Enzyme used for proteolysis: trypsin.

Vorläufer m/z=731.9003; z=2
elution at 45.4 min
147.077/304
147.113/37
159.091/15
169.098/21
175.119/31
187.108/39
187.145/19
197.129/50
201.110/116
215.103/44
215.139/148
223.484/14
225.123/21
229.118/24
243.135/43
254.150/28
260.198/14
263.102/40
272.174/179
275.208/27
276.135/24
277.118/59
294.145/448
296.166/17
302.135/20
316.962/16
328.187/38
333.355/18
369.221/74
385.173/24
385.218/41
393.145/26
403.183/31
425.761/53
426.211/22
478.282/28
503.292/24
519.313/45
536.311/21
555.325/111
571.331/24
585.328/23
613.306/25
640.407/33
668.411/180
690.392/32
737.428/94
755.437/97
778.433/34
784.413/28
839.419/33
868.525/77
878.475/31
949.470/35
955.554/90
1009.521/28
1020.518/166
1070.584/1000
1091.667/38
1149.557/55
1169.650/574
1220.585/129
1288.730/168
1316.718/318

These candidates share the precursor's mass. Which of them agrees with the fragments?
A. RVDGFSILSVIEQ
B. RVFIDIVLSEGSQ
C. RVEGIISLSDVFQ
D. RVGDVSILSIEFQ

Candidate C.

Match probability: 0.99
Peak labels: 147.077 is y1, 294.145 is y2, 385.218 is b3, 555.325 is b5, 668.411 is b6, 755.437 is b7, 868.525 is b8, 955.554 is b9, 478.282 is b9++, 1070.584 is b10, 1169.650 is b11, 585.328 is b11++, 1316.718 is b12, 276.135 is y2-H2O, 277.118 is y2-NH3, 737.428 is b7-H2O, 369.221 is b7-H2O++, 425.761 is b8-H2O++, 1288.730 is a12, 187.108 is internal DV-CO, 215.103 is internal DV, 229.118 is internal VE, 302.135 is internal SDV, 403.183 is internal SLSD